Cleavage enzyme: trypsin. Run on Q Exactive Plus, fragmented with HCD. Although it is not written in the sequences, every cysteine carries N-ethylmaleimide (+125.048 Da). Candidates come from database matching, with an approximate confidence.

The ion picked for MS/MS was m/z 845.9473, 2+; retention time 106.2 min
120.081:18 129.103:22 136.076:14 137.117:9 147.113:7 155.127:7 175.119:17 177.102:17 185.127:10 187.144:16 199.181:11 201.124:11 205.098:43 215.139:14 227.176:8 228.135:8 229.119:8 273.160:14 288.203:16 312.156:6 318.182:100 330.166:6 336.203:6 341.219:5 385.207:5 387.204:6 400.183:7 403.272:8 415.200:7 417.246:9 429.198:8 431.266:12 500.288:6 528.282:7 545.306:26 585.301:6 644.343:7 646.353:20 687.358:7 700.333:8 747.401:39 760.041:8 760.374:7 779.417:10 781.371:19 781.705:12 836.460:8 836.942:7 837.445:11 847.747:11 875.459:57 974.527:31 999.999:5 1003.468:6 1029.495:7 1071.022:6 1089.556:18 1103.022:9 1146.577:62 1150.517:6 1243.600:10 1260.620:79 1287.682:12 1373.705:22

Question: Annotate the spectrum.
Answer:
- 175.119: y1
- 288.203: y2
- 417.246: y3
- 646.353: y6
- 747.401: y7
- 875.459: y8
- 974.527: y9
- 1089.556: y10
- 1260.620: y12
- 1373.705: y13
- 687.358: y13 2+
- 205.098: b2
- 318.182: b3
- 431.266: b4
- 545.306: b5
- 1146.577: b11
- 1243.600: y12-NH3
- 528.282: b5-NH3
- 585.301: b6-NH3
- 700.333: b7-NH3
- 177.102: a2
- 403.272: a4
- 836.942: p-H2O 2+
- 199.181: int LL-CO
- 227.176: int LL
- 228.135: int LN
- 341.219: int LLN
- 400.183: int LNGD
- 120.081: imm F
- 837.445: p-H2O 2+ isotope

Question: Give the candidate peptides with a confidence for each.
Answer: GFLLNGDVQTTGAELR
Chance of being right: 99%
Close rivals: none in contention

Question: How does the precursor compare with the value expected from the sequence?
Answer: The expected m/z is 845.9416, making the error +6.8 ppm.